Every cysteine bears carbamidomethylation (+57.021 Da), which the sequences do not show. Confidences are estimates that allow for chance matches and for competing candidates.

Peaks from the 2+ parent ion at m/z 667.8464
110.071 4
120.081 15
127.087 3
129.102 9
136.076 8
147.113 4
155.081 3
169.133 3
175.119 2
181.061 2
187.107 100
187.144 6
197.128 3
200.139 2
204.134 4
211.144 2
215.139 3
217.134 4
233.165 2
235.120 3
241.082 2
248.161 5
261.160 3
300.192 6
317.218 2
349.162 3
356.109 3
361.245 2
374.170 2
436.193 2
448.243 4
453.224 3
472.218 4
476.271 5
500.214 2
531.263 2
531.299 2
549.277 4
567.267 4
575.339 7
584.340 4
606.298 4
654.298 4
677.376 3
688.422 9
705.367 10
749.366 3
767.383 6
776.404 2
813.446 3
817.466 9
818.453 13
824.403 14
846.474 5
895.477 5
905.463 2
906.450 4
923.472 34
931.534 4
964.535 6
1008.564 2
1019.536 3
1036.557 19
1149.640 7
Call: ESGPFEIVDITK [0.99]
Mods: none
Calculated mass: 1333.6765 Da
Error: +1.3 ppm
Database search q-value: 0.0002
Cleavage: one end was not made by the enzyme
Labelled peaks:
120.081	imm F
817.466	y_7
688.422	y_6
129.102	y_1-H2O
575.339	y_5
964.535	y_8
248.161	y_2
476.271	y_4
147.113	y_1
361.245	y_3
531.299	y_9++
500.214	b_5-H2O

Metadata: The protease used was trypsin. Instrument = Orbitrap Exploris 480; fragmentation = HCD.